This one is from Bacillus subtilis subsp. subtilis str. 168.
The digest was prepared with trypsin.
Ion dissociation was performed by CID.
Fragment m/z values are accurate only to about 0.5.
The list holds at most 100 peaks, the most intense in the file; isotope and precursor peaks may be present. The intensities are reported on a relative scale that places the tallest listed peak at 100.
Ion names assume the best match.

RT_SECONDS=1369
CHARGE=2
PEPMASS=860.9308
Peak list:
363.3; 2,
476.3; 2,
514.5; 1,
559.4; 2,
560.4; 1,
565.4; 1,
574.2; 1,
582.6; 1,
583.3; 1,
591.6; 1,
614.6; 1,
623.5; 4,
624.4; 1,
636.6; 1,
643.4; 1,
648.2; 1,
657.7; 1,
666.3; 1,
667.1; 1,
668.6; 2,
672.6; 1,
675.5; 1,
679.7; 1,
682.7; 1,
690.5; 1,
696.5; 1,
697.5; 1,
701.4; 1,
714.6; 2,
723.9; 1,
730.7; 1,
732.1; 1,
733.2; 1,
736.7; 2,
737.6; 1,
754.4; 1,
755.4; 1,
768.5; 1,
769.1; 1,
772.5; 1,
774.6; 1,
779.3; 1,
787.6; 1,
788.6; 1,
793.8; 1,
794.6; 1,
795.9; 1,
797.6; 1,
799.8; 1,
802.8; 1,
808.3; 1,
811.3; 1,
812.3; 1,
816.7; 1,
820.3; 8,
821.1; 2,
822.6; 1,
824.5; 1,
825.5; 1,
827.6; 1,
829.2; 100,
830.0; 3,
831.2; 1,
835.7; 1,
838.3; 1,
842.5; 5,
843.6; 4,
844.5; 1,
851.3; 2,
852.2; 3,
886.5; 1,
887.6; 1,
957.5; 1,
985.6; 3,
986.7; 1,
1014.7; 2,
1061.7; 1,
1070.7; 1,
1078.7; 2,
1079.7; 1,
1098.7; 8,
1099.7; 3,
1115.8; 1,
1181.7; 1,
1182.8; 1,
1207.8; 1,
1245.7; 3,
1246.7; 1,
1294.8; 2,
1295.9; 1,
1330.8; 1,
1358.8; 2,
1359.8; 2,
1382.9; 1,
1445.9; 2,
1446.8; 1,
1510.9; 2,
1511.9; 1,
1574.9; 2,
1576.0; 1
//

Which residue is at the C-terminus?
Lysine, i.e. K.

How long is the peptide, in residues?
15 residues long.

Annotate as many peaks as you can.
363.3	y3 +SEK
623.5	y5 +M(ox)L
736.7	y6 +L
668.6	y11(2+)
985.6	b9
1098.7	b10 +L
1245.7	b11 +M(ox)
1358.8	b12 +L
1445.9	b13 +S
1574.9	b14 +E
852.2	p-H2O(2+)
624.4	y5 13C
737.6	y6 13C
986.7	b9 13C
1099.7	b10 13C
1246.7	b11 13C
1359.8	b12 13C
1576.0	b14 13C

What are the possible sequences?
ANAEQESRVLM(ox)LSEK [0.99]

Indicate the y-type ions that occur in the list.
y3, y5, y6 and y11.

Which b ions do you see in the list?
b9, b10, b11, b12, b13 and b14.

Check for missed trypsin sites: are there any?
1; cleavage was missed after R8.

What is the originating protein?
Iron-sulfur cluster assembly protein SufD (sufD, O32165), residues 344 to 358.